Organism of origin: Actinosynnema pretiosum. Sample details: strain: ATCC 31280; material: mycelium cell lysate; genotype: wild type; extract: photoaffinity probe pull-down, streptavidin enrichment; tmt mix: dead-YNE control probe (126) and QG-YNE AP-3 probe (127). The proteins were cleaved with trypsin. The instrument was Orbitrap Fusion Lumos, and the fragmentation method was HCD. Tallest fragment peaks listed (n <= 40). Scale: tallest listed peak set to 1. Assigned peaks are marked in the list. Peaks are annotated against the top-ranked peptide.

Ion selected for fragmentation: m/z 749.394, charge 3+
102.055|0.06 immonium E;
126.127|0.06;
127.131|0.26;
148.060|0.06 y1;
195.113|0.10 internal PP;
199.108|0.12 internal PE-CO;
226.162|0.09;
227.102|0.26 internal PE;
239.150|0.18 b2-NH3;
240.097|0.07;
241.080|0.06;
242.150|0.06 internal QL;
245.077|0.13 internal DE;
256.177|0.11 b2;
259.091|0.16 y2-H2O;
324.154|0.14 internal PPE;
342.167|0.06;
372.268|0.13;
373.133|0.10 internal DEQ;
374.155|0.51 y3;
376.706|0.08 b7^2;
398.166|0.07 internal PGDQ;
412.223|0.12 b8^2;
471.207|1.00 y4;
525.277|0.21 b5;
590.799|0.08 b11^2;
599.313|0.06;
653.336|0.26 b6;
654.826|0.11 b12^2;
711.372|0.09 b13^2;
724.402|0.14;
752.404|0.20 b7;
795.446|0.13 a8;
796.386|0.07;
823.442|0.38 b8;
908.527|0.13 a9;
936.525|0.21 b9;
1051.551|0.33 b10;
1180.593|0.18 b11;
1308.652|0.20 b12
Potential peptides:
* VRPGDQVALDEQLAAVLPPEE (confidence 99%)
Calculated monoisotopic mass: 2245.1590 Da
Share of listed intensity explained: 85%
Source protein: Biotin-dependent 3-methylcrotonyl-coenzyme A carboxylase alpha1 subunit (KCV87_24745, A0AA45L3R0)
Organism: Actinosynnema pretiosum